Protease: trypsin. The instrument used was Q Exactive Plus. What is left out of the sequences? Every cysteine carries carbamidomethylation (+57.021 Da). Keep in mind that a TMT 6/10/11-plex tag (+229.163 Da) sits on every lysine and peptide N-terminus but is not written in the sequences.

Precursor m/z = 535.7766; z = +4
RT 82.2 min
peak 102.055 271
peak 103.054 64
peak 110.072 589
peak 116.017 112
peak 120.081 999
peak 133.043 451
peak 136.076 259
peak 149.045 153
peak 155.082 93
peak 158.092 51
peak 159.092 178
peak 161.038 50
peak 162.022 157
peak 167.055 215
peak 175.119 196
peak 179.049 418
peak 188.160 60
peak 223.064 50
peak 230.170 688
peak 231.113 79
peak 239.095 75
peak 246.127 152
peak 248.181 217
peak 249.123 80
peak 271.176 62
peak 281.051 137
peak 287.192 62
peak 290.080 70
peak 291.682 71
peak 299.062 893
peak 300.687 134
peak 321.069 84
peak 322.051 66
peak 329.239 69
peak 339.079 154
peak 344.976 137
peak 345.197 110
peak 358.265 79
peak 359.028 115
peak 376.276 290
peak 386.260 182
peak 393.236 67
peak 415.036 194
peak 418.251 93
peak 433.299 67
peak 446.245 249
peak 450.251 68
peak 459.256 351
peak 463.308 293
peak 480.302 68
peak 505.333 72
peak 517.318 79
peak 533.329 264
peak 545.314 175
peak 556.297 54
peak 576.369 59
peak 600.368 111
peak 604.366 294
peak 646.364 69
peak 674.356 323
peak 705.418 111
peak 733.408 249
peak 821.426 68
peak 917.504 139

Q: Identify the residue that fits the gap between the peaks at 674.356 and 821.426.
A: The gap is 147.070, which matches phenylalanine (F), residue mass 147.068.

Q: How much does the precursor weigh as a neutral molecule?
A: Taking the proton mass 1.00728 off the m/z and then multiplying by 4 gives 2139.077 Da.

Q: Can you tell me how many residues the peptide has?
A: 14 residues in total.

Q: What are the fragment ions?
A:
| m/z | ion |
|---|---|
| 376.276 | y_1 |
| 463.308 | y_2 |
| 600.368 | y_3 |
| 300.687 | y_3(2+) |
| 917.504 | y_6 |
| 459.256 | y_6(2+) |
| 345.197 | b_1 |
| 446.245 | b_2 |
| 545.314 | b_3 |
| 674.356 | b_4 |
| 821.426 | b_5 |
| 358.265 | y_1-H2O |
| 291.682 | y_3-H2O(2+) |
| 450.251 | y_6-H2O(2+) |
| 418.251 | a_2 |
| 517.318 | a_3 |
| 646.364 | a_4 |
| 102.055 | immonium E |
| 110.072 | immonium H |
| 120.081 | immonium F |
| 133.043 | immonium C(cam) |
| 136.076 | immonium Y |
| 230.170 | whole tag |

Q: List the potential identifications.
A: DTVEFECIPGYHSK (near certain, 99%)

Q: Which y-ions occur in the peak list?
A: y1, y2, y3 and y6.